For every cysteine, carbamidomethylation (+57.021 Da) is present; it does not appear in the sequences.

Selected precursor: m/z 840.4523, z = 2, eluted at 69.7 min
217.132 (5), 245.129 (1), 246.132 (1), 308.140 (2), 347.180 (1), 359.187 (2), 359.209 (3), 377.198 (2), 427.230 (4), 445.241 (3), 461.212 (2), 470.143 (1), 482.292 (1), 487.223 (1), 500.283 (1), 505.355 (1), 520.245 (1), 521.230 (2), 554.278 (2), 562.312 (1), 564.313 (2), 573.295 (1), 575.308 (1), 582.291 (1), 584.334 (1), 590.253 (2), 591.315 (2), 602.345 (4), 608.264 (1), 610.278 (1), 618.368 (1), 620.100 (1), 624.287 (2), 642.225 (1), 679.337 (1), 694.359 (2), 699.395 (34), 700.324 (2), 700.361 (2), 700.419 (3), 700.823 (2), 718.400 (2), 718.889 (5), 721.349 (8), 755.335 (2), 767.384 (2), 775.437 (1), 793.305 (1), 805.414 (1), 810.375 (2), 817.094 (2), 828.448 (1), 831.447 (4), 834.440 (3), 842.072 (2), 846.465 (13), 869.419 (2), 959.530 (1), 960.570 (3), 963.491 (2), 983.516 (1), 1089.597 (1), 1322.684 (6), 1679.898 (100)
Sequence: MLLSFELFPPKTEK
Chance of being right: 99%
PTMs: none
Chemical formula: C80H126N16O21S
Calculated mass: 1678.9004 Da
Precursor mass error: -6.2 ppm
Cleavages seen: 8 of 13
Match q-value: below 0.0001
Peak identities: 377.198 [y3] | 602.345 [y5] | 699.395 [y6] | 846.465 [y7] | 1322.684 [y11] | 245.129 [b2] | 445.241 [b4] | 721.349 [b6] | 834.440 [b7] | 359.187 [y3-H2O] | 584.334 [y5-H2O] | 828.448 [y7-H2O] | 427.230 [b4-H2O] | 963.491 [b8-H2O] | 694.359 [b12-NH3^2] | 217.132 [a2] | 831.447 [parent-H2O^2] | 1679.898 [parent]

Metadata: Peptides were produced with trypsin as the protease.